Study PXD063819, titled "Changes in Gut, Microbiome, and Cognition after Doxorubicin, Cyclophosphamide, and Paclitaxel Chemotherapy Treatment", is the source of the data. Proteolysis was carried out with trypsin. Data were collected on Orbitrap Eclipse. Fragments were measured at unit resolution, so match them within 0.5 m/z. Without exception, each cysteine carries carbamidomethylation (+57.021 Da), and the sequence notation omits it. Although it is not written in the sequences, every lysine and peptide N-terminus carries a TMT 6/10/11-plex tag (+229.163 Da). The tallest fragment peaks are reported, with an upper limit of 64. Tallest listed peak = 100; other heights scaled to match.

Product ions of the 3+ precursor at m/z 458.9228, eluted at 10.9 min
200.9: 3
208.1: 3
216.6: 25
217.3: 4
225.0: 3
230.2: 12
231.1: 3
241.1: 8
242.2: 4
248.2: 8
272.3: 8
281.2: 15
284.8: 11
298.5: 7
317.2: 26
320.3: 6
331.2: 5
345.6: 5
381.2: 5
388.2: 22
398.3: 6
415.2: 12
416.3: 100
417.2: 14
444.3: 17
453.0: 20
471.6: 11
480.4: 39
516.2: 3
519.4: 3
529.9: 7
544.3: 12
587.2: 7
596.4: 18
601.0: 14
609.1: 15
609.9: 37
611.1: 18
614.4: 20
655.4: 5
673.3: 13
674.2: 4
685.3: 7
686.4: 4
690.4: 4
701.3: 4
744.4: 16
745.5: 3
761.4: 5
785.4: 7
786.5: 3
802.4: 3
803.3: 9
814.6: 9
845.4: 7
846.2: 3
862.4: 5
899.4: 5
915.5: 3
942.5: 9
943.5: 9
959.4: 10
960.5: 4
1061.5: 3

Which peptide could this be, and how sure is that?
1) SVPTAEETRR (confidence 0.99)

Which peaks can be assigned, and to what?
216.6 -> y3^2+, 281.2 -> y4^2+, 317.2 -> b1, 331.2 -> y2, 345.6 -> y5^2+, 381.2 -> y6^2+, 388.2 -> a2, 398.3 -> b2-18, 415.2 -> y3-17, 416.3 -> b2, 417.2 -> b2 iso1, 453.0 -> prec-18^3+, 480.4 -> y8^2+, 529.9 -> y9^2+, 544.3 -> y4-17, 596.4 -> b4-18, 601.0 -> b9^2+, 614.4 -> b4, 673.3 -> y5-17, 674.2 -> y5-17 iso1, 685.3 -> b5, 686.4 -> b5 iso1, 690.4 -> y5, 744.4 -> y6-17, 745.5 -> y6-17 iso1, 761.4 -> y6, 814.6 -> b6, 845.4 -> y7-17, 846.2 -> y7-17 iso1, 862.4 -> y7, 942.5 -> y8-17, 943.5 -> b7, 959.4 -> y8, 960.5 -> y8 iso1